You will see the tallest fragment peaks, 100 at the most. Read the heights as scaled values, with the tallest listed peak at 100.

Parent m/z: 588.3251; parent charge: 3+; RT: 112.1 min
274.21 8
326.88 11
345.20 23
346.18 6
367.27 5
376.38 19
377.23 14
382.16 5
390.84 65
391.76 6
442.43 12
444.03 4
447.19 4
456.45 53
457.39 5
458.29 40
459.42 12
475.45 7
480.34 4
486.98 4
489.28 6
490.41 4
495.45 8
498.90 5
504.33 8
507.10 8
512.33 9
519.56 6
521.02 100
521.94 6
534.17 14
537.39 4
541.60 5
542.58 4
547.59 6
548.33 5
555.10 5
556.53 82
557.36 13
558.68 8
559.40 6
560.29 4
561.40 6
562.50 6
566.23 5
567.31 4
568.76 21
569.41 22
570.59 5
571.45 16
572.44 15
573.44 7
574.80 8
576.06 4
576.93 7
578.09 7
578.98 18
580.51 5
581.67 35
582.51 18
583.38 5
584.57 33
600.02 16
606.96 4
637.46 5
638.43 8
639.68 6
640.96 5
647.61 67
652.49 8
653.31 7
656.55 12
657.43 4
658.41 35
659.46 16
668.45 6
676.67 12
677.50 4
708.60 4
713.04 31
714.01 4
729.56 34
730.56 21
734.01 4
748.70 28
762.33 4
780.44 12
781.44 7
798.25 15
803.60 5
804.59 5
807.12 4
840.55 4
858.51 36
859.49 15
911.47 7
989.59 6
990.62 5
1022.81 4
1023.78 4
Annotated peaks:
- 326.88: y6++
- 568.76: y12++
- 911.47: b9
- 456.45: b9++
- 521.02: b10++ +E
- 584.57: b12++ +AG
- 556.53: b11++ or b4
Candidate sequences:
- [TMT6plex]-AVGVAGVAGEAGPPPER [0.40]
Observed mass: 1761.953 Da

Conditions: Species of origin: Homo sapiens. For digestion, trypsin was used. Instrument = Orbitrap Fusion Lumos; fragmentation = CID. Fragment m/z values are accurate only to about 0.5.